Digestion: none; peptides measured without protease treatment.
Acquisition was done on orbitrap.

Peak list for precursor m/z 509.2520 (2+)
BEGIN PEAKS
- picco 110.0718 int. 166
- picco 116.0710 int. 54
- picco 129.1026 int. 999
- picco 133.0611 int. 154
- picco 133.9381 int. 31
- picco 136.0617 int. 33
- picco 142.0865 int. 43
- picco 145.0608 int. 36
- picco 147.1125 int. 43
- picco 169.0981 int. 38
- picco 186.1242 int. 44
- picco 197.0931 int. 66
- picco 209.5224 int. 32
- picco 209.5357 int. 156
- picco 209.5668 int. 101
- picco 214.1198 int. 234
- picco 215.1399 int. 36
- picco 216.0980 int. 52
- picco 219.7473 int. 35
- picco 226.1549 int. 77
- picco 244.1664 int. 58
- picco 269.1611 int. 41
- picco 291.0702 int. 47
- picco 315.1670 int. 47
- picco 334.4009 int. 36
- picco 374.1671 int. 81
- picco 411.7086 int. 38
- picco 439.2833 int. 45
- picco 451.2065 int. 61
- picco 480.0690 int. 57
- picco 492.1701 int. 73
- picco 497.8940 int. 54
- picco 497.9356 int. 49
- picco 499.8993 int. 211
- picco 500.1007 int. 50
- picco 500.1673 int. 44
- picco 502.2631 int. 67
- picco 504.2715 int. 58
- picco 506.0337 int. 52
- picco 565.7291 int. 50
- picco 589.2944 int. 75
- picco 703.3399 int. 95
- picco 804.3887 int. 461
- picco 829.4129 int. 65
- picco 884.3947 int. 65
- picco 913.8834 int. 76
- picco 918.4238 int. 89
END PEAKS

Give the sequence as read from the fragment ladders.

Precursor m/z = 509.2520, charge = 2+, neutral mass = 1016.489 Da.

y ladder as read from the C-terminus, with water plus a proton (19.018) as the base:
y1 133.0611: +114.0433 = N
y? 374.1671: +241.1060 = a gap that this step does not resolve
y? 502.2631: +128.0960 = K
y? 589.2944: +87.0313 = S
y? 703.3399: +114.0455 = N
y? 804.3887: +101.0488 = T
y? 918.4238: +114.0351 = N
Last y -> MH+ (whole peptide): 99.07 = V

Starting from a proton (1.007), the b series reads from the N-terminus:
b2 214.1198: +213.1125 = maybe G + R, or N + V; order not shown
b3 315.1670: +101.0472 = T

What the steps support is VNTNSK<gap 241.1060>N; they leave the rest open.

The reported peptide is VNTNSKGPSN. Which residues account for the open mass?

Gap 241.1060 -> GPS (241.106)
Whole peptide: calculated 1016.489 Da, measured 1016.489.

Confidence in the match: 99%
Fragment annotation:
ion	m/z
y1	133.0611
a2	186.1242
b2-NH3	197.0931
b2	214.1198
b3	315.1670
y4	374.1671
y9-NH3^2+	451.2065
y5	502.2631
y6	589.2944
y7	703.3399
y8	804.3887
y9	918.4238